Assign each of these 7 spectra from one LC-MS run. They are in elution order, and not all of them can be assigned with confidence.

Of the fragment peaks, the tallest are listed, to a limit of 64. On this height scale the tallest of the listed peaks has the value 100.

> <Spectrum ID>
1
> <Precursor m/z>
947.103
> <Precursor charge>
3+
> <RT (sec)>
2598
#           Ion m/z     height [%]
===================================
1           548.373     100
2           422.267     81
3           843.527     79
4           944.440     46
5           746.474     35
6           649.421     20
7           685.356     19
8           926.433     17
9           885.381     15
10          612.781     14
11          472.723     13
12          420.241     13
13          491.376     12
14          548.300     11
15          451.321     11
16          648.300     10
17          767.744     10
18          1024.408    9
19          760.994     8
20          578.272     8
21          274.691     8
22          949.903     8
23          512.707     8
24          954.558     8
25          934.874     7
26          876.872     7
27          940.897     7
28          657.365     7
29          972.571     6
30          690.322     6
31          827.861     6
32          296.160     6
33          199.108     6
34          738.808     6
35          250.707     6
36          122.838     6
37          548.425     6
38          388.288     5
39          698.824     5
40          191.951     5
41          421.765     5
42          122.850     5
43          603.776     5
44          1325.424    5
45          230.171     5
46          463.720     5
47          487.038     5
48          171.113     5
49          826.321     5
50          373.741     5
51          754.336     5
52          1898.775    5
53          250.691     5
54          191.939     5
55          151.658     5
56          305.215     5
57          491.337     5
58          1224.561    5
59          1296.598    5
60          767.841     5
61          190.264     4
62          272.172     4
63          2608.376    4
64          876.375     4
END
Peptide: (tmtpro)-DGAHSGDPNS(ph)ATEEDEPPTPK(tmtpro), fairly high, 90%; else (tmtpro)-DGAHS(ph)GDPNSATEEDEPPTPK(tmtpro), very low, 10%
Modified residues: a TMTpro tag on the N-terminus, phosphorylation on S10 and a TMTpro tag on K21
Species: Mus musculus
Assigned peaks (best match): 548.373 -> y2 | 422.267 -> y5++ | 843.527 -> y5 | 944.440 -> b7 | 746.474 -> y4 | 649.421 -> y3 | 685.356 -> b4 | 926.433 -> b7-H2O | 885.381 -> b15-H3PO4++ | 612.781 -> b10-H3PO4++ | 472.723 -> b7++ | 420.241 -> b1 | 548.300 -> b3 | 451.321 -> y1 | 648.300 -> b11-H3PO4++ | 578.272 -> b9++ | 274.691 -> y2++ | 949.903 -> b16-H3PO4++ | 954.558 -> y6-H2O | 657.365 -> a4 | 972.571 -> y6 | 827.861 -> b14-H3PO4++ | 296.160 -> int PPT | 199.108 -> int PT | 738.808 -> b12-H2O++ | 698.824 -> b12-H3PO4++ | 463.720 -> b7-H2O++ | 171.113 -> int PT-CO | 373.741 -> y4++ | 305.215 -> whole tag | 1224.561 -> b10-H3PO4

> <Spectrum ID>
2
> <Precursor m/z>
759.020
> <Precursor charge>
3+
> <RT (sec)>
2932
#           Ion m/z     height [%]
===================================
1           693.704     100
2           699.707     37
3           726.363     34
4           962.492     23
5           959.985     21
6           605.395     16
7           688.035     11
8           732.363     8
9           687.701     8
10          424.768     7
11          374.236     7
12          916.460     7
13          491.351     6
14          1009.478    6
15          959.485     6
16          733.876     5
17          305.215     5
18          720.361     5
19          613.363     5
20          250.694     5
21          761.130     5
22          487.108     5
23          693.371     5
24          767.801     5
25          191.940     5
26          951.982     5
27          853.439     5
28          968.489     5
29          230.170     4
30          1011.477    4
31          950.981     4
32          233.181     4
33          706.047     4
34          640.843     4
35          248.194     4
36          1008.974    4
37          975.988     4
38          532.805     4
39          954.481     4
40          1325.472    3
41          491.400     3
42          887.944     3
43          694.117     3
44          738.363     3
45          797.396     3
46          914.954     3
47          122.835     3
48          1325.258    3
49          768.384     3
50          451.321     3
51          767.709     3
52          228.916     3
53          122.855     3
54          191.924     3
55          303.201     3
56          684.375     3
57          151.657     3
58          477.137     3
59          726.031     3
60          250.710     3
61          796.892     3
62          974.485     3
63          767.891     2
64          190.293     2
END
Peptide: (tmtpro)-S(ph)LGS(ph)GESESESRPGK(tmtpro), high, 98%
Modified residues: a TMTpro tag on the N-terminus, phosphorylation on S1, phosphorylation on S4 and a TMTpro tag on K15
Species: Mus musculus
Assigned peaks: 726.363 -> parent-H3PO4+++ | 605.395 -> y3 | 424.768 -> y5++ | 733.876 -> y11++ | 305.215 -> whole tag | 853.439 -> y14-H3PO4++ | 640.843 -> y9++ | 532.805 -> y7++ | 797.396 -> y13-H3PO4++ isotope | 768.384 -> y12-H3PO4++ | 451.321 -> y1 | 303.201 -> y3++ | 796.892 -> y13-H3PO4++

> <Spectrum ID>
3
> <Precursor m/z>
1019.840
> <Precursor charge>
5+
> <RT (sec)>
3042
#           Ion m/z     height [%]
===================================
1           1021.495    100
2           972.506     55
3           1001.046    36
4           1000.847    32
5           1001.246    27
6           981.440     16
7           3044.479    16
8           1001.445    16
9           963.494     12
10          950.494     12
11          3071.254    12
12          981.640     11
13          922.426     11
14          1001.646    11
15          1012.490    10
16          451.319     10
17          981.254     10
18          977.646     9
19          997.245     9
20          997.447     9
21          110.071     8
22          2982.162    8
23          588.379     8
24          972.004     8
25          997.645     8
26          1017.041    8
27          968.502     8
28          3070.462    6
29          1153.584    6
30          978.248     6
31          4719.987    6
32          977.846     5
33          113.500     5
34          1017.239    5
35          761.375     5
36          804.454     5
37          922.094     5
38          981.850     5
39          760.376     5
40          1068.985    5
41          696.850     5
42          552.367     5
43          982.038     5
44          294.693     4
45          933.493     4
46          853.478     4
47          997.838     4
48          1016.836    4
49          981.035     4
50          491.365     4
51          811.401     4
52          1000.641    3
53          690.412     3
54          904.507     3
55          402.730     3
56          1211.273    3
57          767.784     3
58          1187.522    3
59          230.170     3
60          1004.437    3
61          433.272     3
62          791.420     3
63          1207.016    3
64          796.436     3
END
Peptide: (tmtpro)-QSGLYDGQTHQTVTNC(cam)AQDRES(ph)PDGS(ph)YTEEQSQESEHK(tmtpro), very low, 25%; else (tmtpro)-QSGLYDGQTHQTVTNC(cam)AQDRES(ph)PDGSYTEEQS(ph)QESEHK(tmtpro), very low, 20%; else (tmtpro)-QSGLYDGQTHQTVTNC(cam)AQDRES(ph)PDGSYT(ph)EEQSQESEHK(tmtpro), very low, 10%
Assigned peaks (best match): 950.494 -> b6-H2O | 451.319 -> y1 | 110.071 -> immonium H | 588.379 -> y2 | 968.502 -> b6 | 1153.584 -> b8 | 804.454 -> y4 | 760.376 -> b11++ | 1068.985 -> y16-H3PO4++ | 294.693 -> y2++ | 933.493 -> y5 | 853.478 -> b5 | 690.412 -> b4 | 402.730 -> y4++ | 433.272 -> b1

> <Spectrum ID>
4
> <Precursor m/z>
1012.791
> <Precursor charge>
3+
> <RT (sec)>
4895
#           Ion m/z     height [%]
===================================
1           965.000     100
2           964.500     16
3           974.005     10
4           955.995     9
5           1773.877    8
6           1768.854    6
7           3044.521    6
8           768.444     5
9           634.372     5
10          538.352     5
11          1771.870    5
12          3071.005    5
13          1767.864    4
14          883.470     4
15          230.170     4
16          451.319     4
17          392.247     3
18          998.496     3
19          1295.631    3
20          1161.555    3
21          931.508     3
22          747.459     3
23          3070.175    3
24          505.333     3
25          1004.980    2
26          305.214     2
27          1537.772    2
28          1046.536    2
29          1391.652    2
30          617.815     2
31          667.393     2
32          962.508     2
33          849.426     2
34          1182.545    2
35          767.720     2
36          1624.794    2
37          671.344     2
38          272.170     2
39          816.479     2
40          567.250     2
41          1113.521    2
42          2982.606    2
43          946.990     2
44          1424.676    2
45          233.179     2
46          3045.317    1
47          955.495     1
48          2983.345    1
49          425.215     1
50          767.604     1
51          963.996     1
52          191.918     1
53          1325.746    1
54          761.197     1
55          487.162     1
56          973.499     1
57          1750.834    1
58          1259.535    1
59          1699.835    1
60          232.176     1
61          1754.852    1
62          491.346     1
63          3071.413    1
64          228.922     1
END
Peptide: (tmtpro)-QAEDTISNASSQLSS(ph)PPTS(ph)PQSSPR, very low, 30%; else (tmtpro)-QAEDTISNASSQLS(ph)SPPTS(ph)PQSSPR, very low, 10%
Assigned peaks (best match): 305.214 -> whole tag | 1391.652 -> b11-NH3 | 962.508 -> b6 | 849.426 -> b5 | 671.344 -> y6 | 272.170 -> y2 | 567.250 -> y10++

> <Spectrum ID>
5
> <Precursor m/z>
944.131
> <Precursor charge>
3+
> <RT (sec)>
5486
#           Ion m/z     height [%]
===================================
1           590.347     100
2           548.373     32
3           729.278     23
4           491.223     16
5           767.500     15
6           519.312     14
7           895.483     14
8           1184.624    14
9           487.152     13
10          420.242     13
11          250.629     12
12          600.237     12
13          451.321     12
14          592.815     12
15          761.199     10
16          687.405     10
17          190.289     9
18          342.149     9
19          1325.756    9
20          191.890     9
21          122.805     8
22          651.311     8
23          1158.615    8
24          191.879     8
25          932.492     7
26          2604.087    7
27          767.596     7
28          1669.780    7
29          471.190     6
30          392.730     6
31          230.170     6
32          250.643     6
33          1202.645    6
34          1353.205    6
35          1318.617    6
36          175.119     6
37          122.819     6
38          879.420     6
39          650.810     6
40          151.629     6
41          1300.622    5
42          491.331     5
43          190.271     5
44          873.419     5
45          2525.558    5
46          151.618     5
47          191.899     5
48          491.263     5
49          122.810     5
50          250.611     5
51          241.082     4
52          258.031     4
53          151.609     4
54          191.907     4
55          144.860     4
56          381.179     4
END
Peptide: (tmtpro)-DVAPPM(ox)EEEIVPGNDTTS(ph)PK(tmtpro), low, 50%; else (tmtpro)-DVAPPM(ox)EEEIVPGNDTT(ph)SPK(tmtpro), very low, 20%; else (tmtpro)-DVAPPM(ox)EEEIVPGNDT(ph)TSPK(tmtpro), very low, 20%
Species: Mus musculus
Assigned peaks (best match): 590.347 -> b3 | 548.373 -> y2 | 729.278 -> int PPM(ox)EEE | 519.312 -> b2 | 420.242 -> b1 | 600.237 -> int PPM(ox)EE | 451.321 -> y1 | 687.405 -> b4 | 342.149 -> int PPM(ox) | 651.311 -> y9++ isotope | 471.190 -> int PPM(ox)E | 1202.645 -> y9-H3PO4 | 1318.617 -> b9 | 650.810 -> y9++ | 1300.622 -> y9

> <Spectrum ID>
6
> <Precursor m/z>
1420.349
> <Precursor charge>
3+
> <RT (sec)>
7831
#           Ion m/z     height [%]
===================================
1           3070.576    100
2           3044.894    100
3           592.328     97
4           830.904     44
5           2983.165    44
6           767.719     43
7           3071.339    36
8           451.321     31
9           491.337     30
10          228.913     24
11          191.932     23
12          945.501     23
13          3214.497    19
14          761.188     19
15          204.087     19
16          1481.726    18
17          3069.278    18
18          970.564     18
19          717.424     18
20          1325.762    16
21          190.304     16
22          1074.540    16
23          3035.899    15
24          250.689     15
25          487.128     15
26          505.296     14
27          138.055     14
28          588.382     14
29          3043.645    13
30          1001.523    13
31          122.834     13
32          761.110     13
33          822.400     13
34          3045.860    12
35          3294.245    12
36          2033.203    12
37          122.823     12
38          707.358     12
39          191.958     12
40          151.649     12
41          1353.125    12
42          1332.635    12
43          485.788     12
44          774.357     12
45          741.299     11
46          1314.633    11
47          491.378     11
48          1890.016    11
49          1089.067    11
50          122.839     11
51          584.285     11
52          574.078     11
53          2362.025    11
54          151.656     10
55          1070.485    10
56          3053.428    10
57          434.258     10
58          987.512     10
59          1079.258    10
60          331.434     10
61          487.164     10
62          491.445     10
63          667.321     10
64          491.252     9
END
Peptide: (tmtpro)-EASPPGGSSEESQLLISAEPIVVS(ph)S(ph)DEEGPVEHK(tmtpro), very low, 35%; else (tmtpro)-EASPPGGSSEESQLLIS(ph)AEPIVVSS(ph)DEEGPVEHK(tmtpro), very low, 25%; else (tmtpro)-EASPPGGSSEESQLLIS(ph)AEPIVVS(ph)SDEEGPVEHK(tmtpro), very low, 25%
Species: Mus musculus
Assigned peaks (best match): 592.328 -> b3 | 451.321 -> y1 | 970.564 -> y6 | 717.424 -> y3 | 1074.540 -> b9 | 505.296 -> b2 | 588.382 -> y2 | 1332.635 -> b11 | 485.788 -> y6++ | 434.258 -> b1 | 987.512 -> b8

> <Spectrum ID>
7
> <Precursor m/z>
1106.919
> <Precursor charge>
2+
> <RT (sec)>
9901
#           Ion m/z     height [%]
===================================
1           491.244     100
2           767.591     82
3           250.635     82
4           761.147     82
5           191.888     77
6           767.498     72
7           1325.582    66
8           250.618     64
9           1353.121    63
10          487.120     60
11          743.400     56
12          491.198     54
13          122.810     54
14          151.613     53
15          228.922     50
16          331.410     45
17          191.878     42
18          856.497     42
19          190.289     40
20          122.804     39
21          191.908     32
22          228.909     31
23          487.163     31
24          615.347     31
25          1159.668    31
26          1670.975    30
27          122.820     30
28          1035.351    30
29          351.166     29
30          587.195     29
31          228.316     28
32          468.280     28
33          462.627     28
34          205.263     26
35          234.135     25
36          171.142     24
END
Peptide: (tmtpro)-YFQIS(ph)QDEDGS(ph)ESED, low, 40%; else (tmtpro)-YFQIS(ph)QDEDGSES(ph)ED, very low, 30%; else (tmtpro)-YFQISQDEDGS(ph)ES(ph)ED, very low, 15%
Species: Mus musculus
Assigned peaks (best match): 743.400 -> b3 | 856.497 -> b4 | 615.347 -> b2 | 468.280 -> b1

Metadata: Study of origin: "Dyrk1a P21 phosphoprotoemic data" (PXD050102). The sample was taken from Mus musculus. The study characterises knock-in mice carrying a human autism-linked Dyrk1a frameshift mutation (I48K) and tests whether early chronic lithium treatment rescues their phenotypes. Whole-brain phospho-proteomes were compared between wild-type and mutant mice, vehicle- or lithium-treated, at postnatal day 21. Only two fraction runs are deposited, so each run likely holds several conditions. Recorded for this sample: material: whole brain; time: postnatal day 21; extract: phosphopeptide immunoaffinity enrichment. Peptides were generated by digestion with trypsin. Spectra from Orbitrap Fusion, fragmentation method HCD.